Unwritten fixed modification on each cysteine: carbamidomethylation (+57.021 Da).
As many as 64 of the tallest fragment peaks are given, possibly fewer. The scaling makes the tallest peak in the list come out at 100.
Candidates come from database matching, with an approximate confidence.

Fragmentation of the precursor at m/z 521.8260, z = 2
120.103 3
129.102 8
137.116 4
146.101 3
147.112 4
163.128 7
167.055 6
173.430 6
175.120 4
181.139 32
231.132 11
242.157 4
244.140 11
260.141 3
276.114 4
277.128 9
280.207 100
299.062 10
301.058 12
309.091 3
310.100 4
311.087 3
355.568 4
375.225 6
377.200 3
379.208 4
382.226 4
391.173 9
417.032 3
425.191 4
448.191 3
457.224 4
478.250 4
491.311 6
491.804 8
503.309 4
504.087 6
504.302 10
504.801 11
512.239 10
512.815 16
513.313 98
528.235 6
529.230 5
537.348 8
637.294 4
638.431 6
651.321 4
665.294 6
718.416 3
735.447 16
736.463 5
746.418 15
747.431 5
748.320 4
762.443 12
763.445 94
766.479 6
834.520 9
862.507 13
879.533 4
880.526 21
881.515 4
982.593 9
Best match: R(+6)NQK(+4)PEVR(+6)
Match probability: 99%
Mods: a heavy SILAC label on R1, a SILAC label on K4 and a heavy SILAC label on R8
Chemical formula: C30[13C]12H71[2H]4N17O13
Share of listed intensity explained: 62%
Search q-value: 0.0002
Species: Homo sapiens
Order not shown by the fragments: P5-E6
Peak assignments:
* 280.207 = y2
* 513.313 = precursor-17^2
* 763.445 = b6
* 181.139 = y1
* 880.526 = y7
* 735.447 = a6
* 512.815 = precursor-18^2
* 746.418 = b6-17
* 862.507 = b7
* 834.520 = a7
* 537.348 = b4
* 163.128 = y1-18
* 766.479 = y6
* 638.431 = y5
* 382.226 = b6^2
* 260.141 = b2-17

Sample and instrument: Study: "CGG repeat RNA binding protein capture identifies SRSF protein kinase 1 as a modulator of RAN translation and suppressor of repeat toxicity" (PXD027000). This one is from Homo sapiens. Experimental condition: strain: HEK293T; material: cells; extract: FLAG pull-down of PP7-tagged RNA. Enzyme used for proteolysis: trypsin. How were the spectra acquired? On Orbitrap Fusion, using HCD.